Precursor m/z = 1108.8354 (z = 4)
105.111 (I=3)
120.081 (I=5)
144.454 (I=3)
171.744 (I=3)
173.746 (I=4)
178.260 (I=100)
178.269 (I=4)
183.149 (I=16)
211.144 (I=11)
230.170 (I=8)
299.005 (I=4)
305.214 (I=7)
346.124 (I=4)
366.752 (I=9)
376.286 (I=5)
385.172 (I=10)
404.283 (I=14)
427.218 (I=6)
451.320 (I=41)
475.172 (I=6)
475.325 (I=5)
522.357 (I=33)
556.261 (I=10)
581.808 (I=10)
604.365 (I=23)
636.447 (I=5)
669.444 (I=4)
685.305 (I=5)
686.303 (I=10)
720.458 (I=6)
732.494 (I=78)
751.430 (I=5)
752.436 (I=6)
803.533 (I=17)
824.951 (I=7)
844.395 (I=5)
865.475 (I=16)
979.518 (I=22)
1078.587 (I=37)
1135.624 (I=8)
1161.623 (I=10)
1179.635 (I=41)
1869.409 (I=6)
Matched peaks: 451.320 = y1+; 522.357 = y2+; 732.494 = y4+; 366.752 = y4++; 803.533 = y5+; 404.283 = b1+; 475.325 = b2+; 604.365 = b3+; 751.430 = b4+; 865.475 = b5+; 979.518 = b6+; 1078.587 = b7+; 1179.635 = b8+; 1161.623 = b8-H2O+; 376.286 = a1+; 183.149 = PL-CO internal; 211.144 = PL internal; 346.124 = SEE internal; 385.172 = PSAE internal; 427.218 = PLSE internal; 556.261 = PLSEE internal; 685.305 = PLSEEE internal; 720.458 = TSVK(tmtpro) internal; 120.081 = F immonium; 305.214 = cleaved tag
Putative peptide: (tmtpro)-VAEFNNVTPLSEEEVTSVK(tmtpro)DMSPSAETEAPLAK(tmtpro)
Confidence: 0.90
Calculated mass: 4431.3189 Da
Precursor error: -1.4 ppm
Bond coverage: 12 of 32
Organism: Mus musculus
Measured neutral mass: 4431.312 Da
Order not fixed by the main ion series: P9-E28, P30-L31

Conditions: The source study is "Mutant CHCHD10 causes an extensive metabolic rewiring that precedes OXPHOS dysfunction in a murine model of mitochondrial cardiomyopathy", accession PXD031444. Sample from Mus musculus. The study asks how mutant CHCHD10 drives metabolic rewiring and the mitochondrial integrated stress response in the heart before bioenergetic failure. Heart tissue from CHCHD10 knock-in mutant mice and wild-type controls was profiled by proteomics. Sample details: material: heart. Enzymatic digestion was performed using trypsin. The fragmentation method was HCD, and the measurements were made on Orbitrap Fusion Lumos.